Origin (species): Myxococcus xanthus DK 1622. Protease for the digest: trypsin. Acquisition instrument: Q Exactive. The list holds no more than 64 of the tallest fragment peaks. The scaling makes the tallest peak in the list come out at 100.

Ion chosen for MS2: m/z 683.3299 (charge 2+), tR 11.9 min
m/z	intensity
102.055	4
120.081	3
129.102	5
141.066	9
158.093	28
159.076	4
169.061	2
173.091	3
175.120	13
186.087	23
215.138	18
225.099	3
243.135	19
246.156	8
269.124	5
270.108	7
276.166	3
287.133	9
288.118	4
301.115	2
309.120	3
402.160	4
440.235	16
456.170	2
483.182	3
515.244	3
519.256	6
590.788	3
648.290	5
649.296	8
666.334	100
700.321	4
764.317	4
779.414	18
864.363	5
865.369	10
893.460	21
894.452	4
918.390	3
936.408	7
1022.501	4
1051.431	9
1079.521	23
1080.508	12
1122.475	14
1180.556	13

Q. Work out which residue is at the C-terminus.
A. R, that is, arginine.

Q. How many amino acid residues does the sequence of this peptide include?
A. Number of residues: 13.

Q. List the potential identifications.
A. NATGENLPEGHAR - 99%

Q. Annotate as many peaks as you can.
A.
- imm. E, 102.055
- internal TG-H2O, 141.066
- a2, 158.093
- internal TG, 159.076
- b2-NH3, 169.061
- internal AT, 173.091
- y1, 175.120
- b2, 186.087
- y2, 246.156
- b3-H2O, 269.124
- b3-NH3, 270.108
- b3, 287.133
- internal TGE, 288.118
- internal GEN, 301.115
- internal TGEN, 402.160
- y4, 440.235
- b5-NH3, 456.170
- y11++, 590.788
- y6, 666.334
- b7, 700.321
- y7, 779.414
- y8, 893.460
- y9, 1022.501
- y10, 1079.521